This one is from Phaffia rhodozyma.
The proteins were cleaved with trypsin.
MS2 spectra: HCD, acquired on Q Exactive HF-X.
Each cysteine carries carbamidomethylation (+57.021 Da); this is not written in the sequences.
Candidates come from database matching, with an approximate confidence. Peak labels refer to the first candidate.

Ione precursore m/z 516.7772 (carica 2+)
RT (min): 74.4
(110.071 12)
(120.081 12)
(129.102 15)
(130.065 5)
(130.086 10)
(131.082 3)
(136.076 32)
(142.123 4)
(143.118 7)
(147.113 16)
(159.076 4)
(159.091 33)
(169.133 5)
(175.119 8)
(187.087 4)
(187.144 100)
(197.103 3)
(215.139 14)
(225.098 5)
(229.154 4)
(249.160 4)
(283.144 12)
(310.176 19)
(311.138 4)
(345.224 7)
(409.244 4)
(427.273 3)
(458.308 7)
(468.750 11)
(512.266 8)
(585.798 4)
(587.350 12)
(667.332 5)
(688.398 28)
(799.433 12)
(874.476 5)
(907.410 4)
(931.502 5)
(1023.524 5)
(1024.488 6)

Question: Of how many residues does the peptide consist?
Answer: 9 residues long.

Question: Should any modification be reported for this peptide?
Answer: No, none.

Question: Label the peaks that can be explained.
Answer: a2 at 131.082, b2 at 159.076, immonium W at 159.091, y1 at 175.119, y3 at 345.224, y4 at 458.308, y5 at 587.350, y6 at 688.398, y7 at 874.476, y8 at 931.502

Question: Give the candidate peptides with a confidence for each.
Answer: TGWTELGLR
Match confidence: 0.99

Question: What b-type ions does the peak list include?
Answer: b2.

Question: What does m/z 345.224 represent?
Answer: The peak at m/z 345.224 is assigned to y3, which represents the last 3 residues (GLR), charge 1+.